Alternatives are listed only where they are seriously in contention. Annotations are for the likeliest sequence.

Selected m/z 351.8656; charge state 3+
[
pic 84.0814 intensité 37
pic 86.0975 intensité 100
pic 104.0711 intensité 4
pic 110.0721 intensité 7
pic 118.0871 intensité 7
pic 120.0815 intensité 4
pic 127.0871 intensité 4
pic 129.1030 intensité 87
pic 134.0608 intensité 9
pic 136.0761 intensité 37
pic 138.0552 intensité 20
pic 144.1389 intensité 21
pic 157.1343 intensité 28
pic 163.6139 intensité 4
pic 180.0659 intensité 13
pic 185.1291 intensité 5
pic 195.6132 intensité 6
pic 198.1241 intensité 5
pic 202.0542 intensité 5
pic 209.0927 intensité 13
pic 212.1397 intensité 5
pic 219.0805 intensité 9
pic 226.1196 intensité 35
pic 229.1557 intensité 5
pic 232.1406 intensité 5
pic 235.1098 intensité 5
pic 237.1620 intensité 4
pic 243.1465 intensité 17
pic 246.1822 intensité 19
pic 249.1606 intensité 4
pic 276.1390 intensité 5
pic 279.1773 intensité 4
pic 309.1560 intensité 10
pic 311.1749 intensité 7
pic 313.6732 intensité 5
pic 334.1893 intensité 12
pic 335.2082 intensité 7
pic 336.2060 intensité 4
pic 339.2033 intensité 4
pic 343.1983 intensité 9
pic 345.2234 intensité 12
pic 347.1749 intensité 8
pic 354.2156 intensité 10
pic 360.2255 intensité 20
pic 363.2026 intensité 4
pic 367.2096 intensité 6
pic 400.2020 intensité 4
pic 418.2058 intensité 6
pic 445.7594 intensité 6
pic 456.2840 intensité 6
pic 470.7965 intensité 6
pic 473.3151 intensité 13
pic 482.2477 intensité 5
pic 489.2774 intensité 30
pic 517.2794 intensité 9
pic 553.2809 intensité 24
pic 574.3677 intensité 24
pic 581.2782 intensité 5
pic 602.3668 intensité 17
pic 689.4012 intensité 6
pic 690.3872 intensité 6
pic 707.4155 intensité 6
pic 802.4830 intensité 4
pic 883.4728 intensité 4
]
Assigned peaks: 86.0975: imm. L/I, 136.0761: imm. Y, 84.0814: imm. K-NH3, 553.2809: a5, 360.2255: y3, 246.1822: y2, 473.3151: y4, 354.2156: b4-CH4SO, 517.2794: b5-CH4SO, 219.0805: b2, 343.1983: y3-NH3, 347.1749: b3, 118.0871: y1, 707.4155: y6, 418.2058: b4, 690.3872: y6-NH3, 456.2840: y4-NH3, 229.1557: y2-NH3, 581.2782: b5, 400.2020: b4-H2O, 363.2026: int(KAY), 237.1620: y4^2
Assignment: AM(ox)KAYINKV - 99%
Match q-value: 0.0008

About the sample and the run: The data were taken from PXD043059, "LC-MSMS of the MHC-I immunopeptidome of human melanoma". Organism(s): Homo sapiens. Sample conditions: extract: MHC class I immunoprecipitated peptides. These peptides were analyzed without prior protease digestion. The instrument was orbitrap.